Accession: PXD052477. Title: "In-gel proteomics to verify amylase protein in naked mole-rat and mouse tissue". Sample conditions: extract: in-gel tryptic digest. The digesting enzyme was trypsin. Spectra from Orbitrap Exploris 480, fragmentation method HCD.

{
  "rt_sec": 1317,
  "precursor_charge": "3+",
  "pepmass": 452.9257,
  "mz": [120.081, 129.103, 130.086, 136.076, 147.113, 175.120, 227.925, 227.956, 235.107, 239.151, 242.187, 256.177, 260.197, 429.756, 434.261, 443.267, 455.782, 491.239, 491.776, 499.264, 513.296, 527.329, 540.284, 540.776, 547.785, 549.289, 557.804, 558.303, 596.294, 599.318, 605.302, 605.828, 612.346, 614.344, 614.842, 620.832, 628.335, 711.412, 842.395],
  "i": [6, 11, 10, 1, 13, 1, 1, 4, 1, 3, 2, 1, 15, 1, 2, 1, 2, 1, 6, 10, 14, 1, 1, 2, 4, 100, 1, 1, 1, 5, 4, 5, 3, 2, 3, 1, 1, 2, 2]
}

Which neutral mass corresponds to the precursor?
It is 1355.755 Da, since (m/z − 1.00728) × 3 gives that value.

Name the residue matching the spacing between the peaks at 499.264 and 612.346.
Gap 113.082: leucine or isoleucine (L/I), residue mass 113.084.

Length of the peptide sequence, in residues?
Length: 11 residues.

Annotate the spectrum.
m/z 147.113: y1
m/z 260.197: y2
m/z 429.756: y7 2+
m/z 256.177: b2
m/z 499.264: b4
m/z 612.346: b5
m/z 711.412: b6
m/z 434.261: b7 2+
m/z 491.776: b8 2+
m/z 549.289: b9 2+
m/z 605.828: b10 2+
m/z 129.103: y1-H2O
m/z 130.086: y1-NH3
m/z 242.187: y2-H2O
m/z 620.832: y10-NH3 2+
m/z 239.151: b2-NH3
m/z 120.081: b2-NH3 2+
m/z 540.284: b9-H2O 2+
m/z 540.776: b9-NH3 2+

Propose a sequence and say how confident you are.
VRQDLVRDDIK [confident, 99%]

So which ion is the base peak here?
The ion b9 2+ accounts for m/z 549.289: the first 9 residues (VRQDLVRDD), charge 2+.

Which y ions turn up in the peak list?
y1, y2 and y7.

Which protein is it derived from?
Dihydrolipoamide acetyltransferase component of pyruvate dehydrogenase complex (Pdhx, A0AAX6PHA1, Heterocephalus glaber), residues 326 to 336; number of other genes with the same peptide: 2.